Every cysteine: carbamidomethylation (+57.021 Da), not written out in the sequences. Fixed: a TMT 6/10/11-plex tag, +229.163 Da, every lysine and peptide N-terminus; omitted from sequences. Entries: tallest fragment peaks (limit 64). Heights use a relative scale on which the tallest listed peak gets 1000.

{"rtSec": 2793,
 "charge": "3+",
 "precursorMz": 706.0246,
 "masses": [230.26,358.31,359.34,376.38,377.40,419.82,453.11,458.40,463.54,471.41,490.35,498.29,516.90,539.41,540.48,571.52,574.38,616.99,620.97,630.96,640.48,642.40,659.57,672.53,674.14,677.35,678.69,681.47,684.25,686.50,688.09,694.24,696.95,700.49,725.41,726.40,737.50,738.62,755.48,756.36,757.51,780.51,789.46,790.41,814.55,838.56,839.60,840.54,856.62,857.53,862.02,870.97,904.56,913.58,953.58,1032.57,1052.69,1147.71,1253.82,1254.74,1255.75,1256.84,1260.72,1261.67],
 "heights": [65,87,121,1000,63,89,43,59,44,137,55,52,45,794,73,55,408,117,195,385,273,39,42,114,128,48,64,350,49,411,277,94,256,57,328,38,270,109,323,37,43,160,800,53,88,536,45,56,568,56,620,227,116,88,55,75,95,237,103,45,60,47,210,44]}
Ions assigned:
y1 376.38
y2 539.41
y3 640.48
y4 755.48
y5 856.62
b1 358.31
b2 471.41
b5 700.49
b6 757.51
b7 904.56
b8 1032.57
b8²⁺ 516.90
b9 1147.71
b9²⁺ 574.38
b10 1260.72
b10²⁺ 630.96
b11²⁺ 681.47
b13²⁺ 789.46
y1-NH3 359.34
y4-H2O 737.50
y5-H2O 838.56
y13-H2O²⁺ 814.55
b13-H2O²⁺ 780.51
b14-H2O²⁺ 862.02
b11-H2O²⁺ or a5 672.53
b14²⁺ or y14-H2O²⁺ 870.97
y1 13C 377.40
y2 13C 540.48
y4-H2O 13C 738.62
y4 13C 756.36
y5 13C 857.53
b10 13C 1261.67
Likeliest peptide: QIGGDGM(ox)QDITDTYK
Match confidence: 99%
Modified residues: oxidation on M7 | Molecular formula: C84[13C]8H148N20[15N]2O32S | Theoretical neutral mass: 2115.0560 Da | Mass error: -1.9 ppm | Explained intensity: 73% | Bond coverage: 12 of 14 | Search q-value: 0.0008 | Species: Mus musculus | Precursor neutral mass: 2115.052 Da

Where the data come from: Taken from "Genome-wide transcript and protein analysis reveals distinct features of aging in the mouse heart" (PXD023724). The specimen is from Mus musculus. Proteolysis was carried out with trypsin. Instrument: Orbitrap Fusion (fragmentation by CID). Fragment tolerance: 0.5 m/z.